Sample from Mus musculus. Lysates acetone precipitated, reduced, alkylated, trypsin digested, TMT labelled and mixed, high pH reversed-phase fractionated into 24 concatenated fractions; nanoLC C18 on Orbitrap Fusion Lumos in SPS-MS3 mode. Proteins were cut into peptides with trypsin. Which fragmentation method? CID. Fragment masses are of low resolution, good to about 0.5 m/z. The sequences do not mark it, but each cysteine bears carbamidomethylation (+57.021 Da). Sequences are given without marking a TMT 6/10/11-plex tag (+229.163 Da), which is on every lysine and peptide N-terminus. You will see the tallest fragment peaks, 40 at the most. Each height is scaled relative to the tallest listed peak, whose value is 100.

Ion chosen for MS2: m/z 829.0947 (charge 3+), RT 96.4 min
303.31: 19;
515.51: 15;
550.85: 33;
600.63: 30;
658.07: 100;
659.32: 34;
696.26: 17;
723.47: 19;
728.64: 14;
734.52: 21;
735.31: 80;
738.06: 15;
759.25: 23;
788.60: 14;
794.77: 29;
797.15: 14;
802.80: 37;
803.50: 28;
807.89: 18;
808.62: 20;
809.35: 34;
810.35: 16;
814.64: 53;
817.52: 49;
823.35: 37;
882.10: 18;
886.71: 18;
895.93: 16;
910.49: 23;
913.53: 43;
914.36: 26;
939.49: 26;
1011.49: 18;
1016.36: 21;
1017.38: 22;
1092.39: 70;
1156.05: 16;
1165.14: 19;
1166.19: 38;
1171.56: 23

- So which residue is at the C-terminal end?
  Arginine (R).

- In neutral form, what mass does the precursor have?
  The neutral mass is 2484.262 Da, from (m/z − 1.00728) × 3.

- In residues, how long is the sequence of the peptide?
  It contains 19 residues.

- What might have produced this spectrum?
  RICEIQAVDCTTISSFTVR
Conf.: 0.99

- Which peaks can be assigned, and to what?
  658.07 is b9(2+), 823.35 is prec-H2O(3+), 659.32 is b3, 809.35 is y7, 550.85 is b7(2+), 600.63 is b8(2+), 910.49 is y8, 1171.56 is y10, 1011.49 is y9 or b6-H2O, 696.26 is y6, 1156.05 is b18(2+), 895.93 is b13(2+), 810.35 is y7 M+1, 738.06 is b10(2+), 515.51 is b6(2+), 728.64 is y13(2+) or b10-H2O(2+), 788.60 is b11(2+)

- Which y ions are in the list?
  y6, y7, y8 and y10.

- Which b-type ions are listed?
  b3, b6, b7, b8, b9, b10, b11, b13 and b18.